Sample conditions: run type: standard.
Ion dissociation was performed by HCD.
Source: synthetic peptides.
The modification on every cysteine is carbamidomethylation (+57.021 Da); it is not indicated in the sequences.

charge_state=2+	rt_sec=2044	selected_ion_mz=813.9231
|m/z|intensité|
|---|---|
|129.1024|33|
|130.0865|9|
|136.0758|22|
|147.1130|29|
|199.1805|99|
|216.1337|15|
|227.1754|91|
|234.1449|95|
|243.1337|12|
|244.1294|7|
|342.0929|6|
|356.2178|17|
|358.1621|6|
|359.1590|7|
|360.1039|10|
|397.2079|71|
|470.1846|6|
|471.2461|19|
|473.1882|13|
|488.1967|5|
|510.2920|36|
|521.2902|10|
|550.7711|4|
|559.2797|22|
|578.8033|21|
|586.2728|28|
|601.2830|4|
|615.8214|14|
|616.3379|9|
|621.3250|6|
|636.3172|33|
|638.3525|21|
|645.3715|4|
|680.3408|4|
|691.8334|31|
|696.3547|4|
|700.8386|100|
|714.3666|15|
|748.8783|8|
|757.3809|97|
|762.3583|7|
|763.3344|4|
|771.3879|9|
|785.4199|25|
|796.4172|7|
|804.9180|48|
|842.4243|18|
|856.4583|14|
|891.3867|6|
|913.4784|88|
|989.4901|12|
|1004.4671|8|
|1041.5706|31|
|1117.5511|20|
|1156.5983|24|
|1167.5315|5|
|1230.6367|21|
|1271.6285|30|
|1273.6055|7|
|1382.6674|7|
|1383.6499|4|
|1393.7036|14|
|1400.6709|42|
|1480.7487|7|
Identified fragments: 147.1130 = y1; 234.1449 = y2; 397.2079 = y3; 510.2920 = y4; 638.3525 = y5; 785.4199 = y6; 856.4583 = y7; 913.4784 = y8; 1041.5706 = y9; 521.2902 = y9++; 1156.5983 = y10; 578.8033 = y10++; 1271.6285 = y11; 636.3172 = y11++; 1400.6709 = y12; 700.8386 = y12++; 757.3809 = y13++; 227.1754 = b2; 356.2178 = b3; 471.2461 = b4; 586.2728 = b5; 714.3666 = b6; 771.3879 = b7; 842.4243 = b8; 989.4901 = b9; 1117.5511 = b10; 559.2797 = b10++; 1230.6367 = b11; 615.8214 = b11++; 1393.7036 = b12; 129.1024 = y1-H2O; 130.0865 = y1-NH3; 216.1337 = y2-H2O; 621.3250 = y5-NH3; 1382.6674 = y12-H2O; 1383.6499 = y12-NH3; 691.8334 = y12-H2O++; 696.3547 = b6-H2O; 550.7711 = b10-NH3++; 199.1805 = a2; 804.9180 = parent-H2O++; 243.1337 = internal LE; 244.1294 = internal DK; 342.0929 = internal EDD-H2O; 358.1621 = internal LED; 359.1590 = internal DDK; 360.1039 = internal EDD; 473.1882 = internal LEDD; 488.1967 = internal EDDK; 136.0758 = Y immonium
Possible peptides:
1. ILEDDKGAFQLYSK (confidence 99%)
PTMs: none
Molecular formula: C74H115N17O24
Intensity explained: 94%
Bonds covered: 13 of 13
Precursor neutral mass: 1625.832 Da
Residues the ladder does not order: none